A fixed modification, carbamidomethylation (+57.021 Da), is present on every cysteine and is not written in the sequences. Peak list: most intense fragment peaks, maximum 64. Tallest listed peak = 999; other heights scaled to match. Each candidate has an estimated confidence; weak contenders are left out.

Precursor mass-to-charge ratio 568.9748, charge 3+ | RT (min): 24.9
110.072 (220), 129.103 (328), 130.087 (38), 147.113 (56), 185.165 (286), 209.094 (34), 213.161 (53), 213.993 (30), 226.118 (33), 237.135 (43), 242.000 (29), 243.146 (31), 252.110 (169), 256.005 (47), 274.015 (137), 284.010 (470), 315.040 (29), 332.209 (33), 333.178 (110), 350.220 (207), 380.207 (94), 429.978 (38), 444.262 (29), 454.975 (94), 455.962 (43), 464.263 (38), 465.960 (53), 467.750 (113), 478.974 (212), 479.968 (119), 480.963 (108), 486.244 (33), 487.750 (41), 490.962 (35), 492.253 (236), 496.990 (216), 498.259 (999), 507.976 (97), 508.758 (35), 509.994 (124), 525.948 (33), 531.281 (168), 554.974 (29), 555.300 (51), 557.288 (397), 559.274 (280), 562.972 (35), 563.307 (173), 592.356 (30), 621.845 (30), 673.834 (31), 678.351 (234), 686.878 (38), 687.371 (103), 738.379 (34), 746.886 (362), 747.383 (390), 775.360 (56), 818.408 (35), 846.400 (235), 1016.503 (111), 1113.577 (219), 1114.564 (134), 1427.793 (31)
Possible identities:
* LVHNKPPTMKPEGEK (99%)
Modified residues: none
Chemical formula: C75H125N21O22S
Source protein: Cysteine-rich protein 2-binding protein (KAT14, Q9H8E8)
Location: 204-218
Taxon: Homo sapiens
Order not shown by the fragments: P7-T8, P11-E12, G13-E14
Fragment ions:
* 147.11 = y(1)
* 333.18 = y(3)
* 559.27 = y(5)
* 687.37 = y(6)
* 818.41 = y(7)
* 1016.50 = y(9)
* 508.76 = y(9)++
* 1113.58 = y(10)
* 557.29 = y(10)++
* 678.35 = y(12)++
* 746.89 = y(13)++
* 498.26 = y(13)+++
* 531.28 = y(14)+++
* 213.16 = b(2)
* 350.22 = b(3)
* 464.26 = b(4)
* 592.36 = b(5)
* 444.26 = b(8)++
* 686.88 = b(12)++
* 129.10 = y(1)-H2O
* 130.09 = y(1)-NH3
* 738.38 = y(13)-NH3++
* 332.21 = b(3)-H2O
* 185.17 = a(2)
* 562.97 = precursor-H2O+++
* 563.31 = precursor-NH3+++
* 380.21 = internal HNK
* 555.30 = internal PPTMK
* 110.07 = Imm-H
* 747.38 = y(13)++ isotope

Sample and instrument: The sample originates from Homo sapiens. Digest: trypsin. Fragmented by HCD.